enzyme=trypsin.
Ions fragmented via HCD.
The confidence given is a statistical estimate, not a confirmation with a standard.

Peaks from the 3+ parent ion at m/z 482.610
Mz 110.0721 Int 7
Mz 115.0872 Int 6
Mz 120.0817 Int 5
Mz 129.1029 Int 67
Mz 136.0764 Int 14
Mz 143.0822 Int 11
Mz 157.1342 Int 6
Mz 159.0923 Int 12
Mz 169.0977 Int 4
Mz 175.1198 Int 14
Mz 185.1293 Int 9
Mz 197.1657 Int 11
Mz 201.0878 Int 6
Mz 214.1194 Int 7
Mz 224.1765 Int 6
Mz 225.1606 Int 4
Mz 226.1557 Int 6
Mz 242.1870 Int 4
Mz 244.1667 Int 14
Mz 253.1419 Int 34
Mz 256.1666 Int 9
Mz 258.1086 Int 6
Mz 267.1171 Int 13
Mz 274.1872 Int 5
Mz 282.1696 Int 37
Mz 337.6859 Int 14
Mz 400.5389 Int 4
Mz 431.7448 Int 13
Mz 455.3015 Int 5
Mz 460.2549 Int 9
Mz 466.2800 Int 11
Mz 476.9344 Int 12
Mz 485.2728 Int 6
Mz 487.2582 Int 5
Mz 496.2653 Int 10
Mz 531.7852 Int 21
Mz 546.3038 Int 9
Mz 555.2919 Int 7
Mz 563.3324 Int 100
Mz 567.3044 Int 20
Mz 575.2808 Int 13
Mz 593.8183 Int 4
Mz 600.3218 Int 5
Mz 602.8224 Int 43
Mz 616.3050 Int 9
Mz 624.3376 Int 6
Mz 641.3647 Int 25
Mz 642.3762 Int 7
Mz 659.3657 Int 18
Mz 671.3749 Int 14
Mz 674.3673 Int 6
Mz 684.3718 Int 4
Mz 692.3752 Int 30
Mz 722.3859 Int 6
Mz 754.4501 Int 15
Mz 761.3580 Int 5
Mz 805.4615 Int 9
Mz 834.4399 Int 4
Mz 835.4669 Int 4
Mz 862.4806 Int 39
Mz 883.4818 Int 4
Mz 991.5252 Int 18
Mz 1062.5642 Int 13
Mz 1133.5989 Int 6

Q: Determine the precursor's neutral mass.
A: With 1.00728 as the proton mass, (m/z − 1.00728) × 3 = 1444.808 Da.

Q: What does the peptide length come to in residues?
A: Residue count: 13.

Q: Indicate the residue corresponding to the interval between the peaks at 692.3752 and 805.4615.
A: The difference is 113.0863, which corresponds to leucine or isoleucine (L/I), residue mass 113.0841.

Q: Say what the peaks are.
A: 175.1198 y1 +R; 466.2800 y3 +KY; 563.3324 y4 +P; 282.1696 y4++; 692.3752 y5 +E; 805.4615 y6 +L; 862.4806 y7 +G; 431.7448 y7++; 991.5252 y8 +E; 496.2653 y8++; 1062.5642 y9 +A; 531.7852 y9++; 1133.5989 y10 +A; 567.3044 y10++; 602.8224 y11++ +A; 659.3657 y12++ +L; 242.1870 b2 +KL; 455.3015 b5 +AAA; 641.3647 b7 +EG; 754.4501 b8 +L; 546.3038 y4-NH3; 674.3673 y5-H2O; 337.6859 y5-H2O++; 487.2582 y8-H2O++; 593.8183 y11-H2O++; 224.1765 b2-H2O; 225.1606 b2-NH3; 624.3376 b7-NH3; 476.9344 parent-NH3+++; 115.0872 AA-CO internal; 143.0822 AA internal; 157.1342 LA-CO internal; 185.1293 LA internal; 201.0878 AE internal; 214.1194 AAA internal; 226.1557 PK internal; 256.1666 LAA internal; 258.1086 AEG internal; 136.0764 imm. Y

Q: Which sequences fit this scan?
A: {"KLAAAEGLEPKYR": 0.99}

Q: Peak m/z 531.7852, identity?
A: The signal at m/z 531.7852 is annotated y9++: the last 9 residues (AEGLEPKYR), charge 2+.

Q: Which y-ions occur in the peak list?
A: y1, y3, y4, y5, y6, y7, y8, y9, y10, y11 and y12.

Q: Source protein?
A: Protein phosphatase inhibitor 2 family member B (PPP1R2B, Q6NXS1), residues 103 to 115 (shared; other genes: 1).

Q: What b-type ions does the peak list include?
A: b2, b5, b7 and b8.